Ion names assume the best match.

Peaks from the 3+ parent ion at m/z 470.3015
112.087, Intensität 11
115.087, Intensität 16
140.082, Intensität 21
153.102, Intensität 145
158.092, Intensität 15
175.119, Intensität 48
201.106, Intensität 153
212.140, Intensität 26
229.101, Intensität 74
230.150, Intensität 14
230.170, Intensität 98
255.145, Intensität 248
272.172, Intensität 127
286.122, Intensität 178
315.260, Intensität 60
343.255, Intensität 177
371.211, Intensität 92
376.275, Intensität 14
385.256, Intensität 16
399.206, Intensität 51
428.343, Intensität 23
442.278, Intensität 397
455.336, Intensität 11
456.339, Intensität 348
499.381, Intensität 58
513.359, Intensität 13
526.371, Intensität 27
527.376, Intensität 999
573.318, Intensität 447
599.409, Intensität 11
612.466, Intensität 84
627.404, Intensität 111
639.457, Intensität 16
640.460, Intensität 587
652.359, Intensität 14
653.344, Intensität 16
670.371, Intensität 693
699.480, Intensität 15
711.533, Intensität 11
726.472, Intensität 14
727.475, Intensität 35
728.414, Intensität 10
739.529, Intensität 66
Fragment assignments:
m/z 175.119: y(1)
m/z 272.172: y(2)
m/z 385.256: y(3)
m/z 442.278: y(4)
m/z 573.318: y(5)
m/z 670.371: y(6)
m/z 343.255: b(1)
m/z 456.339: b(2)
m/z 527.376: b(3)
m/z 640.460: b(4)
m/z 739.529: b(5)
m/z 158.092: y(1)-NH3
m/z 255.145: y(2)-NH3
m/z 653.344: y(6)-NH3
m/z 315.260: a(1)
m/z 428.343: a(2)
m/z 499.381: a(3)
m/z 612.466: a(4)
m/z 711.533: a(5)
m/z 201.106: internal PM-CO
m/z 229.101: internal PM
m/z 286.122: internal PMG
m/z 399.206: internal PMGI
m/z 112.087: immonium R-NH3
m/z 230.170: whole tag
Candidate: [TMT6plex]-LLALVPMGIPR
Confidence: confident
Modifications: a TMT 6/10/11-plex tag on the N-terminus | Elemental formula: C63[13C]4H118N15[15N]O14S | Theoretical neutral mass: 1407.8839 Da | Error: -0.8 ppm | Bond coverage: 10 of 10 | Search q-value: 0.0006 | Source protein: Cytochrome P450 2S1 (CYP2S1, Q96SQ9) | Residues: 363-373 | Taxon: Homo sapiens | Precursor neutral mass: 1407.883 Da | Residues the ladder does not order: none

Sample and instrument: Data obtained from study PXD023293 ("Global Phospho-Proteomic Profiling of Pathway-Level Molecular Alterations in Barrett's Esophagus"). organism=Homo sapiens. Experimental condition: material: esophageal biopsy; multiplexed: Barrett's esophagus, paired adjacent normal and non-Barrett's control biopsies. The proteins were cleaved with trypsin. The measurements were made on Q Exactive HF-X. Fragment m/z values are singly charged equivalents where a charge could be assigned, and as recorded otherwise.